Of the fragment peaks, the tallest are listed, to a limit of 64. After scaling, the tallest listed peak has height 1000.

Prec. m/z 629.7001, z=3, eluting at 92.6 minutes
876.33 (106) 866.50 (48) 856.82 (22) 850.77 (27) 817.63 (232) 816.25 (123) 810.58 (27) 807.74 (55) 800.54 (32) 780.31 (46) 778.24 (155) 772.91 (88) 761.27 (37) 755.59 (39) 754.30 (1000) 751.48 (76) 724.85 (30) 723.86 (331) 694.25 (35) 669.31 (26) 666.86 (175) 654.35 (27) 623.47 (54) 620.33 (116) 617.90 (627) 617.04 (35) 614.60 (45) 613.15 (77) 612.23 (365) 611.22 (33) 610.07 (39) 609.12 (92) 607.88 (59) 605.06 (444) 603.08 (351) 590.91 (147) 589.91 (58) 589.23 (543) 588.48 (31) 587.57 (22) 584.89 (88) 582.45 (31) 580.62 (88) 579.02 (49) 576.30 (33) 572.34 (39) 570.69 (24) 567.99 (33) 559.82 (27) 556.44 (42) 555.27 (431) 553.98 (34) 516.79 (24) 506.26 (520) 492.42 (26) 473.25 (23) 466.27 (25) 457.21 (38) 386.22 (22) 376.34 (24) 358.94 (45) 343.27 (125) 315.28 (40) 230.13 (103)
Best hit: [TMT6plex]-LPDVK[TMT6plex]PS[Phospho]PINLR
Probability: 99%
Modified residues: a TMT 6/10/11-plex tag on the N-terminus, a TMT 6/10/11-plex tag on K5 and phosphorylation on S7
Chemical formula: C77[13C]8H146N19[15N]2O24P
Calculated monoisotopic mass: 1886.0796 Da
Matched intensity: 35%
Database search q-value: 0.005
Taxon: Homo sapiens
Precursor neutral mass: 1886.078 Da
Order not fixed by the main ion series: P2-D3, P6-S7, P8-R12
Peak labels: 612.23 = y5, 876.33 = y7, 666.86 = y9++, 772.91 = y11++, 343.27 = b1, 555.27 = b3, 654.35 = b4, 506.26 = b5++, 778.24 = y7-H3PO4, 589.23 = b7-H3PO4++, 751.48 = b10-H3PO4++, 315.28 = a1, 556.44 = b3 isotope, 613.15 = y5 isotope

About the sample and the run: Species: Homo sapiens. Recorded for this sample: strain: HEK293T; material: cells; extract: phosphopeptide enrichment (Fe-NTA); fraction: 1. Proteins were cut into peptides with trypsin. The mass spectrometer used was Orbitrap Fusion Lumos, with CID as the fragmentation method. MS2 resolution: low (0.5 m/z tolerance).